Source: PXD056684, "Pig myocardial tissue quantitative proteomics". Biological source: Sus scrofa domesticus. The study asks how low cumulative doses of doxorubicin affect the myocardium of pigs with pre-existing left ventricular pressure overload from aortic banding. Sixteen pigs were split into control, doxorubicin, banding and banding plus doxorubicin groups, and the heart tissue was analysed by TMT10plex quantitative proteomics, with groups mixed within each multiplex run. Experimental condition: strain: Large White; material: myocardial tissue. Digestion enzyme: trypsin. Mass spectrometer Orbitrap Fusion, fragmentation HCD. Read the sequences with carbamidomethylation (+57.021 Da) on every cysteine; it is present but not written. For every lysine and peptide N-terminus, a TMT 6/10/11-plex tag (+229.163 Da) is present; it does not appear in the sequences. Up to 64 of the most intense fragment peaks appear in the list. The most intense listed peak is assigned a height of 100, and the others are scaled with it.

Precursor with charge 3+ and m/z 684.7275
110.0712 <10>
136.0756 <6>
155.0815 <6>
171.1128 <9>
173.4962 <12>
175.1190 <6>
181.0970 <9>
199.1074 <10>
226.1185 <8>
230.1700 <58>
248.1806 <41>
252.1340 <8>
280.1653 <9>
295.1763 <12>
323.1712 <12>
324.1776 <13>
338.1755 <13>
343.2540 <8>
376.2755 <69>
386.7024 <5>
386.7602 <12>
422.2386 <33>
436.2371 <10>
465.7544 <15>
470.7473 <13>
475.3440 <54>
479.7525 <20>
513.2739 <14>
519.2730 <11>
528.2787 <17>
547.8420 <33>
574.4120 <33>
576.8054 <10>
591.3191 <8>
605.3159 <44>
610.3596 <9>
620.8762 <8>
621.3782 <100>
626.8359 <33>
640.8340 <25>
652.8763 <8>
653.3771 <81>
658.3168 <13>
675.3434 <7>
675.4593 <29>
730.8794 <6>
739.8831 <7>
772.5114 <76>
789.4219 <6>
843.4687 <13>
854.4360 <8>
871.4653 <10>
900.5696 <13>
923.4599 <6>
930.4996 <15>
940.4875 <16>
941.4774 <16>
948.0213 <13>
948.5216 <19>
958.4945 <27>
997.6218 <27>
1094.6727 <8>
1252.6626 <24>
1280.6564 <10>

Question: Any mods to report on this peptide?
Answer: No, none.

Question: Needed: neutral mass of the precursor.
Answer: The neutral mass is 2051.161 Da, from (m/z − 1.00728) × 3.

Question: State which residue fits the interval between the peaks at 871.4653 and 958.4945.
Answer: Subtraction gives 87.0292, which matches the residue mass of serine (S) (87.0320).

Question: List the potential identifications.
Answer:
* CREPVSPPGAPTVVK (prob. 0.99)

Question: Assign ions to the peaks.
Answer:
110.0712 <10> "?"
136.0756 <6> "?"
155.0815 <6> "int(PG)"
171.1128 <9> "int(PT-CO)"
173.4962 <12> "?"
175.1190 <6> "?"
181.0970 <9> "int(PT-H2O)"
199.1074 <10> "int(PT)"
226.1185 <8> "int(PGA)"
230.1700 <58> "whole tag"
248.1806 <41> "?"
252.1340 <8> "int(PPG)"
280.1653 <9> "?"
295.1763 <12> "?"
323.1712 <12> "int(PPGA)"
324.1776 <13> "?"
338.1755 <13> "b3++"
343.2540 <8> "?"
376.2755 <69> "y1"
386.7024 <5> "b4++"
386.7602 <12> "y5++"
422.2386 <33> "?"
436.2371 <10> "b5++"
465.7544 <15> "?"
470.7473 <13> "b6-H2O++"
475.3440 <54> "y2"
479.7525 <20> "b6++"
513.2739 <14> "?"
519.2730 <11> "b7-H2O++"
528.2787 <17> "b7++"
547.8420 <33> "y9++"
574.4120 <33> "y3"
576.8054 <10> "b8++"
591.3191 <8> "?"
605.3159 <44> "b9++"
610.3596 <9> "?"
620.8762 <8> "?"
621.3782 <100> "?"
626.8359 <33> "?"
640.8340 <25> "b10++"
652.8763 <8> "?"
653.3771 <81> "?"
658.3168 <13> "b3-NH3"
675.3434 <7> "b3"
675.4593 <29> "y4"
730.8794 <6> "b12-H2O++"
739.8831 <7> "b12++"
772.5114 <76> "y5"
789.4219 <6> "b13++"
843.4687 <13> "a5"
854.4360 <8> "b5-NH3"
871.4653 <10> "b5"
900.5696 <13> "y7"
923.4599 <6> "?"
930.4996 <15> "a6"
940.4875 <16> "b6-H2O"
941.4774 <16> "b6-NH3"
948.0213 <13> "?"
948.5216 <19> "?"
958.4945 <27> "b6"
997.6218 <27> "y8"
1094.6727 <8> "y9"
1252.6626 <24> "a10"
1280.6564 <10> "b10"

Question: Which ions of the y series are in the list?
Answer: y1, y2, y3, y4, y5, y7, y8 and y9.

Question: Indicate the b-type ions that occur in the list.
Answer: b3, b4, b5, b6, b7, b8, b9, b10, b12 and b13.

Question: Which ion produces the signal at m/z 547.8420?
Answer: The annotation at m/z 547.8420 is y9++, which stands for the last 9 residues (PPGAPTVVK), charge 2+.

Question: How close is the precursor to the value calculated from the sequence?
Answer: Calculation gives m/z 684.7274, hence an error of +0.2 ppm.